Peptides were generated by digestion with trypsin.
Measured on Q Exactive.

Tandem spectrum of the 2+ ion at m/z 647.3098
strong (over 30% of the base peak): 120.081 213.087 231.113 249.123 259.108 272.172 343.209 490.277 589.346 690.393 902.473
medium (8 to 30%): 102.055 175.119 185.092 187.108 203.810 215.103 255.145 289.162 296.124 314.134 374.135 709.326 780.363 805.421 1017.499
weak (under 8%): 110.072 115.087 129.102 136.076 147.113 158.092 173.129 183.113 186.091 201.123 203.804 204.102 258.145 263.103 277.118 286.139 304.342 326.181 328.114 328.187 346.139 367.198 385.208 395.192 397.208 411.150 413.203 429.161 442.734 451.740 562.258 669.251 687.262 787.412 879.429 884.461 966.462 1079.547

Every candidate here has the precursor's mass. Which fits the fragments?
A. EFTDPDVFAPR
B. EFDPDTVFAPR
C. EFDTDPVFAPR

Option B, EFDPDTVFAPR. Looking at matched b and y ions, we get 7 for A, 11 for B and 9 for C.

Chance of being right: 0.99
Fragment matches:
* 175.119 = y1
* 272.172 = y2
* 343.209 = y3
* 490.277 = y4
* 589.346 = y5
* 690.393 = y6
* 805.421 = y7
* 902.473 = y8
* 451.740 = y8²⁺
* 1017.499 = y9
* 277.118 = b2
* 158.092 = y1-NH3
* 255.145 = y2-NH3
* 326.181 = y3-NH3
* 787.412 = y7-H2O
* 884.461 = y8-H2O
* 442.734 = y8-H2O²⁺
* 259.108 = b2-H2O
* 374.135 = b3-H2O
* 687.262 = b6-H2O
* 102.055 = a1
* 249.123 = a2
* 173.129 = internal TV-CO
* 183.113 = internal TV-H2O
* 185.092 = internal DP-CO
* 201.123 = internal TV
* 213.087 = internal DP
* 263.103 = internal FD
* 296.124 = internal PDT-H2O
* 314.134 = internal PDT
* 328.114 = internal DPD
* 413.203 = internal PDTV
* 429.161 = internal DPDT
* 120.081 = Imm-F